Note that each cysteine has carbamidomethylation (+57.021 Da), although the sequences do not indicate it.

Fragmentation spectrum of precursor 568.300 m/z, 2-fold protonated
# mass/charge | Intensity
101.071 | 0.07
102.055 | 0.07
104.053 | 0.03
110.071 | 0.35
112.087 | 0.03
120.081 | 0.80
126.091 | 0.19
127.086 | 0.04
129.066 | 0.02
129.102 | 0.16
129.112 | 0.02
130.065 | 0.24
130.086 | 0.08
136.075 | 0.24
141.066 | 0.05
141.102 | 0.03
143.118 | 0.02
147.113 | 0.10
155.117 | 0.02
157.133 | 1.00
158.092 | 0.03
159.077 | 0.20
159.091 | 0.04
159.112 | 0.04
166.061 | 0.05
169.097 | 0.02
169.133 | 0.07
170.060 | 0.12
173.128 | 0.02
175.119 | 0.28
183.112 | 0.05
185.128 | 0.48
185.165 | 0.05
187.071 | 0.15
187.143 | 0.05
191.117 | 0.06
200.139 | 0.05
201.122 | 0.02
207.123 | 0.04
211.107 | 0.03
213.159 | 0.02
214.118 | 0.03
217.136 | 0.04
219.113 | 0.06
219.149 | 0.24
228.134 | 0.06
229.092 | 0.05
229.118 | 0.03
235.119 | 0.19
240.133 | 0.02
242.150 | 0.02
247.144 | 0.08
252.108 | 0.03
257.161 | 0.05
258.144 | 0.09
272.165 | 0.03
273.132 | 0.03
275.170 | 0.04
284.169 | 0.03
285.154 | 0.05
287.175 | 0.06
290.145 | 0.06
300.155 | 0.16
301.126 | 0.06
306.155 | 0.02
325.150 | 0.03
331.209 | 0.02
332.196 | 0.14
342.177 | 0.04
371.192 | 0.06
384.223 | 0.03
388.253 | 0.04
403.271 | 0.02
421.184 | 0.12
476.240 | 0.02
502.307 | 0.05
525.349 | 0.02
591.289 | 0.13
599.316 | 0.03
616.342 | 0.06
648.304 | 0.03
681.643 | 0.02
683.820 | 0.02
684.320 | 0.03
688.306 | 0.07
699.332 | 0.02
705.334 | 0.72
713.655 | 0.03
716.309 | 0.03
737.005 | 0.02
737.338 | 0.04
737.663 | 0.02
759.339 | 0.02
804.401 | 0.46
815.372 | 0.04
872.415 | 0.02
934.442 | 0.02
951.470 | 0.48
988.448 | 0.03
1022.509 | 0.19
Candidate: IAFVNK[Acetyl]MDR (almost certain)
Mods: acetylation on K6; Explained intensity: 58%; Bonds covered: 8 of 8; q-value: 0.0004; From protein: Elongation factor G 2 (fusB, O87844); Position in protein: 130-138; Taxon: Streptomyces coelicolor; Observed mass: 1134.585 Da; Order taken from the database: none
Assignments: 104.05: M immonium, 112.09: R-NH3 immonium, 120.08: F immonium, 126.09: K(ac)-NH3 immonium, 129.11: R immonium, 143.12: K(ac) immonium, 157.13: a2+, 158.09: y1-NH3+, 175.12: y1+, 185.13: b2+, 191.12: internal-AF-CO, 214.12: internal-VN, 219.11: internal-AF, 219.15: internal-FV-CO, 247.14: internal-FV, 257.16: internal-NK[Acetyl]-CO, 285.15: internal-NK[Acetyl], 290.15: y2+, 332.20: b3+, 384.22: internal-VNK[Acetyl], 421.18: y3+, 476.24: y7++, 591.29: y4+, 688.31: y5-NH3+, 705.33: y5+, 804.40: y6+, 934.44: y7-NH3+, 951.47: y7+, 1022.51: y8+

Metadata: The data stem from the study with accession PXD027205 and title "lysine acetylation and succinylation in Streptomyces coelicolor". The sample is from Streptomyces coelicolor. Experimental condition: strain: M145; material: mycelium cells; medium: TSB with 50 mM glucose; time: log phase, 2 days. Digestion: trypsin. Instrument: Q Exactive HF-X, HCD.